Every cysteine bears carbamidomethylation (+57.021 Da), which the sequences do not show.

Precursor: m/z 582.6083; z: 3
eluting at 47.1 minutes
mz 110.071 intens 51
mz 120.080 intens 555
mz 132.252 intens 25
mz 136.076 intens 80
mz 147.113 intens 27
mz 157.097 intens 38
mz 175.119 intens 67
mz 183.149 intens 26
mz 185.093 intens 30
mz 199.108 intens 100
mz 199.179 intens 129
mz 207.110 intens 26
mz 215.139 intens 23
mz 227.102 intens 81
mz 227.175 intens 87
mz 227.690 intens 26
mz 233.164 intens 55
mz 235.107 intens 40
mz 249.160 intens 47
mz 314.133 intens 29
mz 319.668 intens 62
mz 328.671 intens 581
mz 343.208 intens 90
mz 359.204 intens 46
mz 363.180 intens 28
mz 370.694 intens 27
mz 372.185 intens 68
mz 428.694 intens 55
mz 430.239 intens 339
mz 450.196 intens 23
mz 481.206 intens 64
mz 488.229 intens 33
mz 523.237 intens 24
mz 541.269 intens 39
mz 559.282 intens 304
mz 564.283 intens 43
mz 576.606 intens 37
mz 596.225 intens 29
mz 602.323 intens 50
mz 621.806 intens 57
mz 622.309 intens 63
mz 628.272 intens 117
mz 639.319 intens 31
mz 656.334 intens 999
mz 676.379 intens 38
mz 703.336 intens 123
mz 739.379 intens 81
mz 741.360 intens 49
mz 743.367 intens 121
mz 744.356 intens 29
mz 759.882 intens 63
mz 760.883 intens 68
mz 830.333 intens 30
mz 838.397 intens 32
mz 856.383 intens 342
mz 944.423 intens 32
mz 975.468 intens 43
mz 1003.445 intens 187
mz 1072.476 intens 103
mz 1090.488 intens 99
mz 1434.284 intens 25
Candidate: FIDHDLDFSPESPAR
Posterior probability: 99%
Mods: none
Formula: C78H112N20O26
Mass error: -1.5 ppm
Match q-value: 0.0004
Organism: Homo sapiens
Order not fixed by the main ion series: F1-D5, P13-A14
Marked peaks: 110.071 (imm H); 120.080 (imm F); 157.097 (internal SP-CO); 175.119 (y1+); 185.093 (internal SP); 199.108 (internal PE-CO); 207.110 (y4-NH3++); 227.102 (internal PE); 233.164 (a2+); 235.107 (internal FS); 314.133 (internal SPE); 319.668 (y6-H2O++); 328.671 (y6++); 343.208 (y3+); 363.180 (y7-H2O++); 372.185 (y7++); 428.694 (b7++); 430.239 (y4+); 481.206 (internal IDHD); 541.269 (y5-H2O+); 559.282 (y5+); 576.606 (parent-H2O+++); 628.272 (b5+); 656.334 (y6+); 741.360 (b6+); 743.367 (y7+); 856.383 (b7+); 1003.445 (b8+); 1072.476 (b9-H2O+); 1090.488 (b9+)

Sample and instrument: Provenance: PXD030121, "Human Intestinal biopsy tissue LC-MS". This sample is of Homo sapiens origin. The sample: material: colon biopsy tissue; clinical group: severe ulcerative colitis; treatment: none (no infliximab history). Protease used: trypsin. Fragmentation by HCD; spectra measured on Orbitrap Exploris 480.